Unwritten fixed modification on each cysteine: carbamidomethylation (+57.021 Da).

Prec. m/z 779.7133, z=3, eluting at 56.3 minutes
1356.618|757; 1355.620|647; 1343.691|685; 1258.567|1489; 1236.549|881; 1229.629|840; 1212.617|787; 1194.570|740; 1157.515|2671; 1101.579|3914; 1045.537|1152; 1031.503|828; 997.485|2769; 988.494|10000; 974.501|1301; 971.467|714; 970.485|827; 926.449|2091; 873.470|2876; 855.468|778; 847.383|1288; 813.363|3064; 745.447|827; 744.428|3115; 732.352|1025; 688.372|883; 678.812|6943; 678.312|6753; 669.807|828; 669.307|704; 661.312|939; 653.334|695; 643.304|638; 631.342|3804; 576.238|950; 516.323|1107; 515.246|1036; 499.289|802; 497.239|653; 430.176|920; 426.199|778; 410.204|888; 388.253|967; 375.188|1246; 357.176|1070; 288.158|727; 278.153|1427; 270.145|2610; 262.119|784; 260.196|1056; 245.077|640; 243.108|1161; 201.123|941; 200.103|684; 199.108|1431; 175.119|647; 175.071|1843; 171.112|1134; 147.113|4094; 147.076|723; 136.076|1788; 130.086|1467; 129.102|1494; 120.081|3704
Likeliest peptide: SSLSSAQADFNQLDELDQQIK, 0.99
Modifications: none; Monoisotopic mass: 2336.1132 Da; Matched intensity: 57%; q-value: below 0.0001; Neutral mass: 2336.118 Da; Order not shown by the fragments: S5-Q7
Labelled peaks:
988.494: y8
147.113: y1
1101.579: y9
631.342: y5
120.081: immonium F
744.428: y6
873.470: y7
270.145: b3-H2O
175.071: b2
129.102: y1-H2O
130.086: y1-NH3
847.383: b9
375.188: b4
243.108: internal NQ
516.323: y4
357.176: b4-H2O
260.196: y2
515.246: b6-H2O
732.352: b8
388.253: y3
201.123: internal SL
661.312: b7
1236.549: b12
1229.629: y10
970.485: y8-H2O
499.289: y4-NH3
1212.617: y10-NH3
262.119: internal FN
855.468: y7-H2O
288.158: b3
147.076: a2
971.467: y8-NH3
1343.691: y11
200.103: internal AQ
245.077: internal DE
643.304: b7-H2O
Probable co-eluting peptide: DSPTCAICEFVMK [z=2] - y2 278.153, y5 653.334, y6 813.363, y7 926.449, y8 997.485, y9 1157.515, y10 1258.567, y11 1355.620

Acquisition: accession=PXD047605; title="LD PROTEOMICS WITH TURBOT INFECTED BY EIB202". The sample was prepared from Scophthalmus maximus. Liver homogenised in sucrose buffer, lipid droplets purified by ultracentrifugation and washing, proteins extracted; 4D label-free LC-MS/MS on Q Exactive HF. The digesting enzyme was trypsin. The instrument was Q Exactive HF, and the fragmentation method was HCD.